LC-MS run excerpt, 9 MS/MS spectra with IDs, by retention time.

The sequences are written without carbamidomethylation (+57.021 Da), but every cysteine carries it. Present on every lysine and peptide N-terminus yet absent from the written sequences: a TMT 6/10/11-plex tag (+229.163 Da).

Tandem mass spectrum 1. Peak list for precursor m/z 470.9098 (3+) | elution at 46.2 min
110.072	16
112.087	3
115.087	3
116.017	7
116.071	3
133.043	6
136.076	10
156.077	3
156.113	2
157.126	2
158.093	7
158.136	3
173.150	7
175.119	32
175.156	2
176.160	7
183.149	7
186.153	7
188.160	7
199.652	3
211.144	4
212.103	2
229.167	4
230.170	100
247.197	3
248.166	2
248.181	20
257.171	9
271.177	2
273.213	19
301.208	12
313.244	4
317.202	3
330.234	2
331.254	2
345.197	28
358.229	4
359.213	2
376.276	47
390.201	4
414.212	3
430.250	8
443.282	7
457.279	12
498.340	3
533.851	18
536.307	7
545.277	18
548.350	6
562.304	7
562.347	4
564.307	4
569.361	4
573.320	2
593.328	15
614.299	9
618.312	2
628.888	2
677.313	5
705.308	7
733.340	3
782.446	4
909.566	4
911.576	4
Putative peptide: AEDCIGCK, probability 99%
Chemical formula: C52[13C]8H101N13[15N]2O19S2
Ion assignments:
imm C(cam) 133.043
tag ion 230.170
a1 273.213
b1 301.208
y4-17^2 345.197
y1 376.276
b2 430.250
y2 536.307
b3 545.277
y3 593.328
a4 677.313
b4 705.308

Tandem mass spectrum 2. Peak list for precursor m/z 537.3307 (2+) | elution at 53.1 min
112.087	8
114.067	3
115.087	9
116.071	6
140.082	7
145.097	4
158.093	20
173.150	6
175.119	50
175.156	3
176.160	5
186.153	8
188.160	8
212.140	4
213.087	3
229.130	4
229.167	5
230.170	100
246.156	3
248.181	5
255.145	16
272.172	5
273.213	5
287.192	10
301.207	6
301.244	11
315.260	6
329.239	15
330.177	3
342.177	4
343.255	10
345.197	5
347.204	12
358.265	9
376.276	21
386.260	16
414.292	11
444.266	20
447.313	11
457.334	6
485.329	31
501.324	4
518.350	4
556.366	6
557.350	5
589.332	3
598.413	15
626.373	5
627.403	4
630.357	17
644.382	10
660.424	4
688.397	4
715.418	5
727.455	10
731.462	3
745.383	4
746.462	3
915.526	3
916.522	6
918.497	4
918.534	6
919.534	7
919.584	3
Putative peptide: GVVLETAR, probability 99%
Chemical formula: C44[13C]4H85N12[15N]O14
Ion assignments:
imm R-17 112.087
y1-17 158.093
y1 175.119
y2-17 229.130
tag ion 230.170
y2 246.156
b1 287.192
y3-17 330.177
y3 347.204
a2 358.265
b2 386.260
a3 457.334
b3 485.329
y5 589.332
b4 598.413
y6 688.397
b5 727.455
Probably mixed in: VDLSASPR, charge 2, m/z 537.31; its peaks: y2 272.172, b2 444.266, b3 557.350, y6 630.357, b4 644.382, b5 715.418, y7 745.383

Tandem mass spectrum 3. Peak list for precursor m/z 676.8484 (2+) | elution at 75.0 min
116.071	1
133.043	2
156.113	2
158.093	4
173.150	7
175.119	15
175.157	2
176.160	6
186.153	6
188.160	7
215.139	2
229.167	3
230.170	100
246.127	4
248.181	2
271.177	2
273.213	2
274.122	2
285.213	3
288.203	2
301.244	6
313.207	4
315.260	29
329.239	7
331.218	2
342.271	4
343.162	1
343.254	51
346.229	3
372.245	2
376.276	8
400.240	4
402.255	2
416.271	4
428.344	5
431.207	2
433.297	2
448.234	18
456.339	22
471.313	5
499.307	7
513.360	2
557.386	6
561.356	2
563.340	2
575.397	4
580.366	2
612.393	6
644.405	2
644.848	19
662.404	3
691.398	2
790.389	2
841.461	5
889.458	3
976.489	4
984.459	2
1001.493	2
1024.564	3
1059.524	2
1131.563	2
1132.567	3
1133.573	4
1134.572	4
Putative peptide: M(+15.99)SVLNDCLR, probability 90%
Chemical formula: C52[13C]4H98N15[15N]O18S2
Ion assignments:
imm C(cam) 133.043
y1-17 158.093
y1 175.119
tag ion 230.170
y2-17 271.177
y2 288.203
b2-64 400.240
y3-17 431.207
y3 448.234
b3-64 499.307
b4-64 612.393
precursor-64^2 644.848
y6 790.389
b6-64 841.461
y7 889.458
y8 976.489
b7-64 1001.493
Probably mixed in: VSFQTGGAK, charge 2, m/z 676.90; its peaks: y1 376.276, b2 416.271, y4 561.356, b3 563.340, y5 662.404, b4 691.398, y8 1024.564

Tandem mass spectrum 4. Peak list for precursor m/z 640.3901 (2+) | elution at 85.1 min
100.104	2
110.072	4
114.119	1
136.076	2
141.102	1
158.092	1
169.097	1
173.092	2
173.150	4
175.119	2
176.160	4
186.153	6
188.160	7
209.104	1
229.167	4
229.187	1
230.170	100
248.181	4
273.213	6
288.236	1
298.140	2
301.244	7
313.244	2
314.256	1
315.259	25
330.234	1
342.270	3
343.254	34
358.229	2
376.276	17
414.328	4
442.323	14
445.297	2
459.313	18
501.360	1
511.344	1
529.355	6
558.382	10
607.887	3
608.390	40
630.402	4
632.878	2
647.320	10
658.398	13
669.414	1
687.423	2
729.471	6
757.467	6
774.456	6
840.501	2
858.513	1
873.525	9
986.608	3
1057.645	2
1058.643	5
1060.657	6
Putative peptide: IVSEVM(+15.99)K, probability 99%
Chemical formula: C51[13C]8H104N10[15N]2O16S
Ion assignments:
tag ion 230.170
a1 315.259
b1 343.254
y1 376.276
a2 414.328
b2 442.323
y2-64 459.313
a3 501.360
b3-18 511.344
b3 529.355
y3-64 558.382
precursor-64^2 608.390
a4 630.402
b4 658.398
y4-64 687.423
a5 729.471
b5 757.467
y5-64 774.456
b6-64 840.501
y6-64 873.525

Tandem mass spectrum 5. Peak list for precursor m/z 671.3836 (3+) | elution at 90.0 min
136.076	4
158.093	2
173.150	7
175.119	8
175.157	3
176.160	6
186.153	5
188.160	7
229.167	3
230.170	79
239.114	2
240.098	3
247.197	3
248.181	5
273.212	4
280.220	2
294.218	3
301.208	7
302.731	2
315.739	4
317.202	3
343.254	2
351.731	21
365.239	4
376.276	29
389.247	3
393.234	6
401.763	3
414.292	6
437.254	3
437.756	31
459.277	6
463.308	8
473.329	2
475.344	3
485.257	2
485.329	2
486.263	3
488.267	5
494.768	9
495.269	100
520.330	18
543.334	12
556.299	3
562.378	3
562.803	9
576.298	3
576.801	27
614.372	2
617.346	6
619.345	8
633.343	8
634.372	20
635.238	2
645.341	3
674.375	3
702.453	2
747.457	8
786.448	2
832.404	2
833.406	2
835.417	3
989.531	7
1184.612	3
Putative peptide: KDGDDYIINGSK, probability 90%; or KDGDDYILNGSK, probability 10%
Chemical formula: C80[13C]12H149N18[15N]3O28
Ion assignments for the first candidate:
imm Y 136.076
tag ion 230.170
b1^2 294.218
b2^2 351.731
y1 376.276
b4^2 437.756
y2 463.308
b5-18^2 486.263
b5^2 495.269
y3 520.330
b6^2 576.801
y4-17 617.346
b7^2 633.343
y4 634.372
b2 702.453
y5 747.457
b5 989.531

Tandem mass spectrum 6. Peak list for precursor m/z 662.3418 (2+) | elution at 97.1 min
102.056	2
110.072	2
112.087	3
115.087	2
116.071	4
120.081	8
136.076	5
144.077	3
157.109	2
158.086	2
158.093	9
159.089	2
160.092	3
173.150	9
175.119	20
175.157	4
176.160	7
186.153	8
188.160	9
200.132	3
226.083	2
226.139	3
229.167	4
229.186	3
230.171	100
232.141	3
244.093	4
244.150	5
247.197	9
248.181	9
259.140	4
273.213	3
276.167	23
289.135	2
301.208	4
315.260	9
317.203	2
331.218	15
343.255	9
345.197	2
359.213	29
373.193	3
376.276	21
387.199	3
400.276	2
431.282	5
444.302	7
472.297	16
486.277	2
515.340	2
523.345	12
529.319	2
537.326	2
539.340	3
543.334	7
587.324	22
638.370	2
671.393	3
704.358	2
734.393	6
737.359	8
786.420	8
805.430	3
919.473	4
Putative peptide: LEDFANETR, probability 99%
Chemical formula: C54[13C]4H91N14[15N]O20
Ion assignments:
imm E 102.056
imm R-17 112.087
imm F 120.081
y1-18 157.109
y1-17 158.093
y1 175.119
tag ion 230.171
y2-17 259.140
y2 276.167
a1 315.260
b1 343.255
y3-18 387.199
a2 444.302
b2 472.297
b3 587.324
b4 734.393
y6 737.359
b5 805.430
b6 919.473

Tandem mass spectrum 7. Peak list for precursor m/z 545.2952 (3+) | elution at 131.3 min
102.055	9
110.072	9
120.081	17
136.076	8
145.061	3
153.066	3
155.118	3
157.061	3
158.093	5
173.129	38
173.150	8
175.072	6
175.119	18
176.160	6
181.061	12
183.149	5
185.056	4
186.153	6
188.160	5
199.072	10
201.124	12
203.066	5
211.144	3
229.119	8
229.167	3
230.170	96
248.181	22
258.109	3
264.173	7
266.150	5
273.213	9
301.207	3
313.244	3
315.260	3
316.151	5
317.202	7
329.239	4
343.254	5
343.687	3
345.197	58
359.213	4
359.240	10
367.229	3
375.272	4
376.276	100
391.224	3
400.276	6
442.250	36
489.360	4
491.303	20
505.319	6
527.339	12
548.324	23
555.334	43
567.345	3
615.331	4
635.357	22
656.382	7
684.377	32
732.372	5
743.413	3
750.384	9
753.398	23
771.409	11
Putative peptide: DPLESIDSGDK, probability 99%
Chemical formula: C64[13C]8H118N14[15N]2O26
Ion assignments:
imm E 102.055
int. SG 145.061
int. SI-28 173.129
int. DS-28 175.072
int. PL-28 183.149
int. DS-18 185.056
int. SI 201.124
int. DS 203.066
int. PL 211.144
int. ID 229.119
tag ion 230.170
y3-17^2 266.150
int. SID 316.151
a1 317.202
b1 345.197
y1 376.276
b2 442.250
y2 491.303
a3 527.339
y3 548.324
b3 555.334
y4 635.357
a4 656.382
b4 684.377
y5-18 732.372
a5 743.413
y5 750.384
b5-18 753.398
b5 771.409

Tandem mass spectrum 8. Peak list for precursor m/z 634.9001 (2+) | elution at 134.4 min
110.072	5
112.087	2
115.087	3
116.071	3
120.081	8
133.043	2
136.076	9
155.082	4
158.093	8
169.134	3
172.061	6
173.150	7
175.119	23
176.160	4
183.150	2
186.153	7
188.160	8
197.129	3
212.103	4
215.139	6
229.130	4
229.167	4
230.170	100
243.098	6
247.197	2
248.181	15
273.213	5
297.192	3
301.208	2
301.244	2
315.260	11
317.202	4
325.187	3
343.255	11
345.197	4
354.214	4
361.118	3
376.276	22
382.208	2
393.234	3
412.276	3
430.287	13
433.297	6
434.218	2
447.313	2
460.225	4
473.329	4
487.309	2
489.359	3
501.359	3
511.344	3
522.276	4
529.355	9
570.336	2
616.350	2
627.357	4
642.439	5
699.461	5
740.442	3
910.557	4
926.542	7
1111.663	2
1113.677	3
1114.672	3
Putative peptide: ISVLGPGGIAR, probability 99%
Chemical formula: C54[13C]4H102N15[15N]O15
Ion assignments:
imm R-17 112.087
y1-17 158.093
y1 175.119
int. GPG 212.103
y2-17 229.130
tag ion 230.170
a1 315.260
int. LGPG 325.187
b1 343.255
b2-18 412.276
b2 430.287
a3 501.359
b3-18 511.344
b3 529.355
y6 570.336
y7 627.357
b4 642.439
b5 699.461
y8 740.442
b8 910.557
y10 926.542

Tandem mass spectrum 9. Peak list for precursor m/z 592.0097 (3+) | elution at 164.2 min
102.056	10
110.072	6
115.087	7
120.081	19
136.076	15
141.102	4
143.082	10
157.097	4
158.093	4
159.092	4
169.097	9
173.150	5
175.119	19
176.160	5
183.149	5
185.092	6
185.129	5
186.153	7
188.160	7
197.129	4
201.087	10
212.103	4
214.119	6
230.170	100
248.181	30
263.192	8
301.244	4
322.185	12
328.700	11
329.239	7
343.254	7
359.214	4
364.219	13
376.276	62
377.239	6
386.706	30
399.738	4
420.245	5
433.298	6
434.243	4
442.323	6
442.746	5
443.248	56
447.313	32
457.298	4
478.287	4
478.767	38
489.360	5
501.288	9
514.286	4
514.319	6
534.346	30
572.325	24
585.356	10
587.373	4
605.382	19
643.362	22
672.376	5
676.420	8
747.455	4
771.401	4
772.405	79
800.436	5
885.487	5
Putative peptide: EAAAAELAAAAASAK, probability 99%
Chemical formula: C71[13C]8H134N18[15N]2O25
Ion assignments:
imm E 102.056
int. AAA 214.119
tag ion 230.170
b1 359.214
y1 376.276
y2 447.313
b3 501.288
y3 534.346
b4 572.325
y4-18 587.373
y4 605.382
b5 643.362
y5 676.420
y6 747.455
b6 772.405
b7 885.487

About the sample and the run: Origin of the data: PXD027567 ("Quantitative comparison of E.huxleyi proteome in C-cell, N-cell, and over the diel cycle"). Species sampled: Emiliania huxleyi. Cells sonicated in SDS buffer, FASP/on-filter tryptic digest, TMT labelling, C18 desalting; nanoLC (EASY-nLC 1000, C18, 4 h gradient) on Q Exactive HF. enzyme=trypsin. MS instrument: Q Exactive HF | fragmentation: HCD.